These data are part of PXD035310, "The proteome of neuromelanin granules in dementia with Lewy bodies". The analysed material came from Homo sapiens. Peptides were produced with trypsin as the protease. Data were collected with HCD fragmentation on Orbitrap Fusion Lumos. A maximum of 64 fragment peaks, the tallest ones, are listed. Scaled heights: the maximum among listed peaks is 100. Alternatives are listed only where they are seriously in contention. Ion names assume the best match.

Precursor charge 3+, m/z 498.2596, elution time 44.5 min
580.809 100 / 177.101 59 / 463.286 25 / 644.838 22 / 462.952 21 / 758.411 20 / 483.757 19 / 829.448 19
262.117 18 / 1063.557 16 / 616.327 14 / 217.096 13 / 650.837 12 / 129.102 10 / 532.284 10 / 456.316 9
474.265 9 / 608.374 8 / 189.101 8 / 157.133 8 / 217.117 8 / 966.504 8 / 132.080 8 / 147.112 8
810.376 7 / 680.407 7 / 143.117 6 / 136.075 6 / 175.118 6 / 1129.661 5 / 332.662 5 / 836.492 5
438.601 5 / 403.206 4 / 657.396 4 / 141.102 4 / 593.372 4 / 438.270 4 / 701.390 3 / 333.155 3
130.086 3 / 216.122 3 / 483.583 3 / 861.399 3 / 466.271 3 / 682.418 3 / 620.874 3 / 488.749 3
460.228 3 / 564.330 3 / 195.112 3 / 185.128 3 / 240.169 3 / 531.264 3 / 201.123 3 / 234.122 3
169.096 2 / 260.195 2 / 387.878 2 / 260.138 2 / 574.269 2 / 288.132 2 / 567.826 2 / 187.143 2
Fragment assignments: 580.809 (y12++), 177.101 (a1), 644.838 (y14++), 758.411 (y8), 483.757 (y10++), 829.448 (y9), 262.117 (b2), 1063.557 (y11), 616.327 (y13++), 532.284 (y11++), 474.265 (y4), 966.504 (y10), 175.118 (y1), 332.662 (b6++), 403.206 (APPH internal), 141.102 (AP-CO internal), 701.390 (y7), 333.155 (b3), 460.228 (PPHAG internal), 195.112 (PP internal), 234.122 (a2), 169.096 (AP internal)
Best match: (+57.02)-FGAPPHAGGGIGLER
Certainty: medium, 75%
Observed mass: 1491.757 Da